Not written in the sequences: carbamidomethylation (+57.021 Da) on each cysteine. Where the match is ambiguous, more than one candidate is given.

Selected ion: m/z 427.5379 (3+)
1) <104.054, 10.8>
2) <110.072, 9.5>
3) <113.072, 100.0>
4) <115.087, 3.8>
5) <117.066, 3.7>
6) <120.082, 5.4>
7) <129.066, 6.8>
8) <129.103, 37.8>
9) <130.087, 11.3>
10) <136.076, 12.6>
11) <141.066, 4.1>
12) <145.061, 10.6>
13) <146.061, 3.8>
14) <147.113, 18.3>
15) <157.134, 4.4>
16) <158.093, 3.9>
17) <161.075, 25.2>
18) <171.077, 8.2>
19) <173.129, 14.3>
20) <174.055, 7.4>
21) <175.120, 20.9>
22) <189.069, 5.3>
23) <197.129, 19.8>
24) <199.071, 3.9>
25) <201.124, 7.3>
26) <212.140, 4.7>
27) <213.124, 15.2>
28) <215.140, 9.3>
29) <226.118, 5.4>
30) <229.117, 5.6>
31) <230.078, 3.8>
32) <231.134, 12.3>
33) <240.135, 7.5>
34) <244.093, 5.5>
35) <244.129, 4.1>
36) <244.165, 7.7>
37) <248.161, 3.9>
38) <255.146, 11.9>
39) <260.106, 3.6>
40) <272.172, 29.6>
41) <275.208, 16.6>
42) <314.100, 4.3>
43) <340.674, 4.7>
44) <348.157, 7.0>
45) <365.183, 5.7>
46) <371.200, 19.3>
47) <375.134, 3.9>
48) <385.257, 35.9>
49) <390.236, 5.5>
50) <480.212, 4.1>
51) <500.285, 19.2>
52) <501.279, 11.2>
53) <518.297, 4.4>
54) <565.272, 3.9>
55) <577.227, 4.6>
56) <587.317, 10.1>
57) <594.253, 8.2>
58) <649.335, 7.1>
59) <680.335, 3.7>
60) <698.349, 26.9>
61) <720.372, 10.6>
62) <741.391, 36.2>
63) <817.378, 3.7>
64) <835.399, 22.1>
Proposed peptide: GMGSIDAMQDKK 99%
Formula: C51H89N15O19S2
Monoisotopic mass: 1279.5901 Da
Precursor mass error: +1.4 ppm
Bonds covered: 8 of 11
Protein match: Inosine-5'-monophosphate dehydrogenase (NCU03117, Q7SFX7)
Taxon: Neurospora crassa
Order not fixed by the main ion series: G1-M2, G3-I5
Ions assigned: 104.054 -> immonium M, 129.103 -> y1-18, 130.087 -> y1-17, 147.113 -> y1, 161.075 -> a2, 189.069 -> b2, 275.208 -> y2, 375.134 -> MQD internal, 390.236 -> y3, 500.285 -> y4-18, 518.297 -> y4, 649.335 -> y5, 720.372 -> y6, 835.399 -> y7

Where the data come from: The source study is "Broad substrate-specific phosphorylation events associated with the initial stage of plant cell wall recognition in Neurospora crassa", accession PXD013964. The analysed material came from Neurospora crassa. Sample details: strain: FGSC 2489; genotype: wild type; medium: Vogel's salts, pre-grown on 2% sucrose; treatment: D-xylose; dose: 2 mM; time: 2 minute. Peptides were produced with trypsin as the protease. Mass spectrometer: Q Exactive.